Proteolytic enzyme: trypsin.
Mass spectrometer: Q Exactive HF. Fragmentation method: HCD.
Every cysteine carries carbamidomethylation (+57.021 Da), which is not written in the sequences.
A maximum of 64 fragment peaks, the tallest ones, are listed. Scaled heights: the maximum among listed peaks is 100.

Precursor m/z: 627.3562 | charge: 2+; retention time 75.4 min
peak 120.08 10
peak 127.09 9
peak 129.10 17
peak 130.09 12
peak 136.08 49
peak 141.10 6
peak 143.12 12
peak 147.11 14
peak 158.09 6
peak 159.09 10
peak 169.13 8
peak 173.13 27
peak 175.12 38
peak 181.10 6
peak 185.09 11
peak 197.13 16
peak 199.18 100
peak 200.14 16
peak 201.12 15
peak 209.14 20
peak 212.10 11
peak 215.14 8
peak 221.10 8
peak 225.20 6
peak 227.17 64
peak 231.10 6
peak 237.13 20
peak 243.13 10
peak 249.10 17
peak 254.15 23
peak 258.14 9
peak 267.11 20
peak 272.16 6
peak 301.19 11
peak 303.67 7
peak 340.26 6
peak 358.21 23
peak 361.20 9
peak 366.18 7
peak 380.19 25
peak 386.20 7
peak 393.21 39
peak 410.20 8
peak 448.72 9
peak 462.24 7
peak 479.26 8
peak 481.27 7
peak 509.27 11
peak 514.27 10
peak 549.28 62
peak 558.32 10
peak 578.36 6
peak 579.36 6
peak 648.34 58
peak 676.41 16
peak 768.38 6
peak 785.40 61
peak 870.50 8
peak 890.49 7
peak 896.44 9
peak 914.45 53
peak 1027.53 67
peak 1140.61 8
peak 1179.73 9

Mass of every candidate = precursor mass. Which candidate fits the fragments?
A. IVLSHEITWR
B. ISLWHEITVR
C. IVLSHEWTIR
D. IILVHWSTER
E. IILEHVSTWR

It's E: IILEHVSTWR. Matched b and y ions by option: 4 for A, 3 for B, 2 for C, 7 for D and 13 for E.

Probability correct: 0.99
Interpreted peaks: y1 175.12 | y2 361.20 | y3 462.24 | y4 549.28 | y5 648.34 | y6 785.40 | y6^2 393.21 | y7 914.45 | y8 1027.53 | y8^2 514.27 | y9 1140.61 | b2 227.17 | b3 340.26 | y1-NH3 158.09 | y6-NH3 768.38 | y7-H2O 896.44 | y7-H2O^2 448.72 | a2 199.18 | HV-CO internal 209.14 | LE-CO internal 215.14 | HV internal 237.13 | LE internal 243.13 | EH-H2O internal 249.10 | EH internal 267.11 | EHV internal 366.18 | LEH internal 380.19 | LEHV internal 479.26 | immonium W 159.09